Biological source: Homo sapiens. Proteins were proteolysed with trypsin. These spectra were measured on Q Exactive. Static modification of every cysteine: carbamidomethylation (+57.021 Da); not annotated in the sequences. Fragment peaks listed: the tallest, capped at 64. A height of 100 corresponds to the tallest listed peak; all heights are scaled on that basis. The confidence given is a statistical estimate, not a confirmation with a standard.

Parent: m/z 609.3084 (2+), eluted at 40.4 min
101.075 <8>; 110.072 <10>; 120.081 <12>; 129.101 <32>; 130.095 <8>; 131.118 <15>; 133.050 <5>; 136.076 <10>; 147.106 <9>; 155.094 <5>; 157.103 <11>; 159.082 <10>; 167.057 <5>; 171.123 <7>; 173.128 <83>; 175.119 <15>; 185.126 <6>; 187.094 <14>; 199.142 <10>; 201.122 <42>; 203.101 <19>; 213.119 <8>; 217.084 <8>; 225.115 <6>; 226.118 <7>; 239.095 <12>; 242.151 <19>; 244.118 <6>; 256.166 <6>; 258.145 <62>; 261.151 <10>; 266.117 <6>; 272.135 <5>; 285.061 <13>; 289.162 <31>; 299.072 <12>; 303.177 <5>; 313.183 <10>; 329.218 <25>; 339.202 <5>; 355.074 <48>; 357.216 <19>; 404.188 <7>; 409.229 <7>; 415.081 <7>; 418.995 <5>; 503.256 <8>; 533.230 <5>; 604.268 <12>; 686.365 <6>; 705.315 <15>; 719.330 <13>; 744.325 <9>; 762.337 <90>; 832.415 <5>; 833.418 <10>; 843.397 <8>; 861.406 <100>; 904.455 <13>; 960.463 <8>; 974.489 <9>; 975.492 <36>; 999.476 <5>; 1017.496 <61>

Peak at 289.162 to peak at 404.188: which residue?
Observed difference: 115.026. Matching residue: aspartate (D). Residue mass: 115.027.

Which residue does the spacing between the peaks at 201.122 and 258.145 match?
Measured gap 57.023 versus residue mass 57.021: a match to glycine (G).

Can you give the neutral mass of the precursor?
1216.602 Da, found by subtracting 1.00728 from the m/z and multiplying the difference by 2.

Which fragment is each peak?
a2 = 173.128; y1 = 175.119; internal VV = 199.142; b2 = 201.122; internal GVV = 256.166; b3 = 258.145; y2-NH3 = 272.135; y2 = 289.162; a4 = 329.218; b4-H2O = 339.202; b4 = 357.216; y3 = 404.188; y4 = 533.230; y5 = 604.268; y6 = 705.315; y7-H2O = 744.325; y7 = 762.337; y8-H2O = 843.397; y8 = 861.406; y10-H2O = 999.476; y10 = 1017.496

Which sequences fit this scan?
SIGVVGTAEDNR
Confidence: 99%

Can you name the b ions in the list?
b2, b3 and b4.